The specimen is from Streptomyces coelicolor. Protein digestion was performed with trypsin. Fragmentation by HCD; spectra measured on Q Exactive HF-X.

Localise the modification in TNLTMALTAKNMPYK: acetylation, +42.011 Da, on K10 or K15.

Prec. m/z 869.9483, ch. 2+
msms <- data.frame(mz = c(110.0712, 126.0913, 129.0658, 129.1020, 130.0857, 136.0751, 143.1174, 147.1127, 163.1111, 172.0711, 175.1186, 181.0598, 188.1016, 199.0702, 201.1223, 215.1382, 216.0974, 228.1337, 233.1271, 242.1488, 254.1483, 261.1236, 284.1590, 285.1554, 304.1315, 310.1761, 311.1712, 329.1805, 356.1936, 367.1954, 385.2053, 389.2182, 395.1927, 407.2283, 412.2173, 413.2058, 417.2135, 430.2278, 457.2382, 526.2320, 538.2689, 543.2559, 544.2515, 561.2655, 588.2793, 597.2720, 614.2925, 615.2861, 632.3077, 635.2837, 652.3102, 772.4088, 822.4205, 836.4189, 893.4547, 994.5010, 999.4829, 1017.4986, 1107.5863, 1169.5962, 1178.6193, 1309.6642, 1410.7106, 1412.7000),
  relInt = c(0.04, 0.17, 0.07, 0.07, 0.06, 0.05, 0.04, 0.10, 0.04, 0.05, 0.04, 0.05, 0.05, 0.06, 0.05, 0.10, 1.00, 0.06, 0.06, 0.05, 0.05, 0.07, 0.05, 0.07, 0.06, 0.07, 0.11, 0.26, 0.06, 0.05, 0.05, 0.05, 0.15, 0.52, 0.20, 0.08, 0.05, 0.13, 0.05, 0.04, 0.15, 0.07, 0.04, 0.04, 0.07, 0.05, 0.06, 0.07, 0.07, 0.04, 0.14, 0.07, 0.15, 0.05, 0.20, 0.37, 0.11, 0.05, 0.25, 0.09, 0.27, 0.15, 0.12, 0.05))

TNLTMALTAK[+42.0106]NMPYK, modified at K10. What is seen for y3 at 407.2283, y4 at 538.2689 and y5 at 652.3102 fits K10 and does not fit K15.

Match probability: 99%
Assignments: {"126.0913": "immonium K(ac)-NH3", "129.1020": "y1-H2O", "130.0857": "y1-NH3", "136.0751": "immonium Y", "143.1174": "immonium K(ac)", "147.1127": "y1", "188.1016": "a2", "199.0702": "b2-NH3", "215.1382": "internal LT", "216.0974": "b2", "228.1337": "internal NL", "233.1271": "internal PY-CO", "242.1488": "internal AK[+42.0106]", "261.1236": "internal PY", "285.1554": "internal K[+42.0106]N", "304.1315": "internal TMA", "310.1761": "y2", "311.1712": "b3-H2O", "329.1805": "b3", "356.1936": "internal AK[+42.0106]N", "389.2182": "y3-H2O", "407.2283": "y3", "412.2173": "b4-H2O", "413.2058": "b4-NH3", "417.2135": "internal LTMA", "430.2278": "b4", "457.2382": "internal TAK[+42.0106]N", "538.2689": "y4", "543.2559": "b5-H2O", "561.2655": "b5", "614.2925": "b6-H2O", "615.2861": "b6-NH3", "632.3077": "b6", "635.2837": "y5-NH3", "652.3102": "y5", "822.4205": "y6", "893.4547": "y7", "994.5010": "y8", "1107.5863": "y9", "1178.6193": "y10", "1309.6642": "y11", "1410.7106": "y12", "1412.7000": "b13-NH3"}